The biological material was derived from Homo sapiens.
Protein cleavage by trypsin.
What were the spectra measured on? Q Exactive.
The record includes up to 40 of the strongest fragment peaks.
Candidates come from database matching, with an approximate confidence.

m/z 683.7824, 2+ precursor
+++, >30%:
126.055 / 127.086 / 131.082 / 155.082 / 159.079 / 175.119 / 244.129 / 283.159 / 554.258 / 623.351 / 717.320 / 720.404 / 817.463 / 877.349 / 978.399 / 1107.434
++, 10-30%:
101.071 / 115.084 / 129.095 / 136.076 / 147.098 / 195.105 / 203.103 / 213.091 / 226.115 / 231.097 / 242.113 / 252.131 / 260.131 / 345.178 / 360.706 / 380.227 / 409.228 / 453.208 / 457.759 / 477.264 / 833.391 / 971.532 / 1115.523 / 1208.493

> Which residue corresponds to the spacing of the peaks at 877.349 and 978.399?
Delta = 101.050; match: threonine (T) (residue mass 101.048).

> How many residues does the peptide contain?
11 residues in total.

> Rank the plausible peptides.
1) SATETC(+57.02)YTYDR (prob. 0.99)

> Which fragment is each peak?
a2	131.082
immonium Y	136.076
b2	159.079
y1	175.119
internal TE-CO	203.103
internal TE	231.097
b3-H2O	242.113
y3	453.208
y4	554.258
y5	717.320
y6	877.349
y7	978.399
y8	1107.434
y9	1208.493

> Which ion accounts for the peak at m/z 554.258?
The ion y4 accounts for m/z 554.258: the last 4 residues (TYDR), charge 1+.

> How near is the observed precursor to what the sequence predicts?
Calc. m/z 683.7826, error -0.3 ppm.